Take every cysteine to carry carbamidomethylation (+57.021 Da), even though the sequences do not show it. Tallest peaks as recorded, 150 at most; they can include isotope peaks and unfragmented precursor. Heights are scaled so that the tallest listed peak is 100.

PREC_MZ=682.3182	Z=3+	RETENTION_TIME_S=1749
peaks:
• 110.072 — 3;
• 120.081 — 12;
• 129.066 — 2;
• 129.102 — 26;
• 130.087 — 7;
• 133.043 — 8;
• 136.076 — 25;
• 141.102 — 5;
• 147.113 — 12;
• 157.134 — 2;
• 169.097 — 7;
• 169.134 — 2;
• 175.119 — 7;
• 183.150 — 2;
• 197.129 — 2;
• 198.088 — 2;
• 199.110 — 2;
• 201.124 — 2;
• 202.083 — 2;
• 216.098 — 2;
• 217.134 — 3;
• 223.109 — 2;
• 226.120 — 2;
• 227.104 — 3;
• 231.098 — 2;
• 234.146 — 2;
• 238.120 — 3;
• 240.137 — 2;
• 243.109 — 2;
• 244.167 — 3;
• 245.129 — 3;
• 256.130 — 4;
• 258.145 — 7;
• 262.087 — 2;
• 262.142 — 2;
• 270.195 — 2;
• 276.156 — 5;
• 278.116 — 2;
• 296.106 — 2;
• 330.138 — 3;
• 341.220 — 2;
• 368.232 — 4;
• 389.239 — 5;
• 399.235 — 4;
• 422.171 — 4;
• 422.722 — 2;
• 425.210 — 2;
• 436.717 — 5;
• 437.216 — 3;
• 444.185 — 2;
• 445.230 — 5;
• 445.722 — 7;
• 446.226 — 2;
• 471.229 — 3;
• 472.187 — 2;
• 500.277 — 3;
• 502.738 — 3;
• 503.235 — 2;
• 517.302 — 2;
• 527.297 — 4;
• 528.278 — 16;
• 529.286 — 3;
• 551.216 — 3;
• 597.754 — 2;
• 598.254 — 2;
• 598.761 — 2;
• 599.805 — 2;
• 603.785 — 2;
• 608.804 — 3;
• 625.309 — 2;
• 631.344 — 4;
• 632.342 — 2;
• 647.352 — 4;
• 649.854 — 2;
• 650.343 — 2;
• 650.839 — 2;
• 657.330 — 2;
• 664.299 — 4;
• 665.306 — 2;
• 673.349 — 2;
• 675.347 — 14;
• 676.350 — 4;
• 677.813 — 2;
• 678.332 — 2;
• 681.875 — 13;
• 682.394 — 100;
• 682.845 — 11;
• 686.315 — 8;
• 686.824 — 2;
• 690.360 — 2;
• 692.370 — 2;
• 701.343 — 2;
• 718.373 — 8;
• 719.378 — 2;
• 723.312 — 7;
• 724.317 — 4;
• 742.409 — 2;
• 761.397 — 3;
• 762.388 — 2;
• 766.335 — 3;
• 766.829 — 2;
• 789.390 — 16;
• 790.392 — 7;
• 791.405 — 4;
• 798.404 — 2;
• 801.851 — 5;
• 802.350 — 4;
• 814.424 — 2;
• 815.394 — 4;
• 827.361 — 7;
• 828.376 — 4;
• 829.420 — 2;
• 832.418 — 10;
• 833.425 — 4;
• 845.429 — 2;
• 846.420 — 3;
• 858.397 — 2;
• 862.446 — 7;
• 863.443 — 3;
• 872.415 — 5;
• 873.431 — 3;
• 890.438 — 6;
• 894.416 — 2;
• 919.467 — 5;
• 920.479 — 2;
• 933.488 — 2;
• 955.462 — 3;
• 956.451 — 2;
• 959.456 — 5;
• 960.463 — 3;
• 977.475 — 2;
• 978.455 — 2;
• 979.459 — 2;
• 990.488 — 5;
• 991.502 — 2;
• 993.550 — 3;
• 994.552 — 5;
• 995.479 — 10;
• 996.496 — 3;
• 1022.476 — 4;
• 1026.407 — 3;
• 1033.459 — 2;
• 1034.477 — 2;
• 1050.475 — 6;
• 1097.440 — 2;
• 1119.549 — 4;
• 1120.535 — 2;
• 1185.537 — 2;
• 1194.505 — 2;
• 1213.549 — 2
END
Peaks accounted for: 120.081 is immonium F | 129.102 is y1-H2O | 130.087 is y1-NH3 | 133.043 is immonium C(cam) | 136.076 is immonium Y | 147.113 is y1 | 198.088 is internal NT-H2O | 202.083 is internal NS | 216.098 is internal NT | 243.109 is internal NQ | 256.130 is b4-NH3^2 | 258.145 is y2-H2O | 262.087 is internal TC | 270.195 is b2 | 276.156 is y2 | 278.116 is internal YN | 389.239 is y3 | 399.235 is b3 | 436.717 is b7-H2O^2 | 437.216 is b7-H2O^2 iso1 | 444.185 is internal NSNQ | 445.722 is b7^2 | 446.226 is b7^2 iso1 | 500.277 is y4-NH3 | 517.302 is y4 | 528.278 is b4 | 529.286 is b4 iso1 | 631.344 is y5 | 632.342 is y5 iso1 | 647.352 is a5 | 657.330 is b5-H2O | 675.347 is b5 | 676.350 is b5 iso1 | 701.343 is y6-NH3 | 718.373 is y6 | 719.378 is y6 iso1 | 761.397 is a6 | 789.390 is b6 | 790.392 is b6 iso1 | 815.394 is y7-NH3 | 832.418 is y7 | 833.425 is y7 iso1 | 862.446 is a7 | 863.443 is a7 iso1 | 890.438 is b7 | 977.475 is y8-H2O | 978.455 is y8-NH3 | 979.459 is y8-NH3 iso1 | 995.479 is y8 | 1022.476 is a8 | 1050.475 is b8
Best candidate: RLEEFNTCYNSNQLEK (prob. 0.99)
Modifications: only the fixed ones | Calculated monoisotopic mass: 2043.9320 Da | Precursor error: +0.4 ppm | Share of listed intensity explained: 43% | Bonds covered: 14 of 15

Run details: Experimental condition: run type: standard. Ions fragmented via HCD. Origin: chemical peptide synthesis.